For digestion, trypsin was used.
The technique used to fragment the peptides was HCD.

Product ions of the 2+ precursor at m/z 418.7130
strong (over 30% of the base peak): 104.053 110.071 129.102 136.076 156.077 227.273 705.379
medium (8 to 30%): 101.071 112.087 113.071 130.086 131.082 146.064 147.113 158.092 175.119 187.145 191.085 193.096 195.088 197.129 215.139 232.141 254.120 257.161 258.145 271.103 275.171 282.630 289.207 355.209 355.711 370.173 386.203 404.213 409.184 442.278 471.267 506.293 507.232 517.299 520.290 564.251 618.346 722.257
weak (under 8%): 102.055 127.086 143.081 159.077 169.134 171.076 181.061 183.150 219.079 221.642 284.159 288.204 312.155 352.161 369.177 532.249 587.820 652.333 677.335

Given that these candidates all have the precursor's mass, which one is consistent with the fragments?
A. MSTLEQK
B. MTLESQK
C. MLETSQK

Answer: A

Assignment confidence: almost certain, 99%
Identified fragments: 101.07 -> imm(Q) | 102.06 -> imm(E) | 104.05 -> imm(M) | 129.10 -> y1-18 | 130.09 -> y1-17 | 147.11 -> y1 | 191.09 -> a2 | 219.08 -> b2 | 257.16 -> y2-18 | 258.15 -> y2-17 | 275.17 -> y2 | 386.20 -> y3-18 | 404.21 -> y3 | 517.30 -> y4 | 618.35 -> y5 | 705.38 -> y6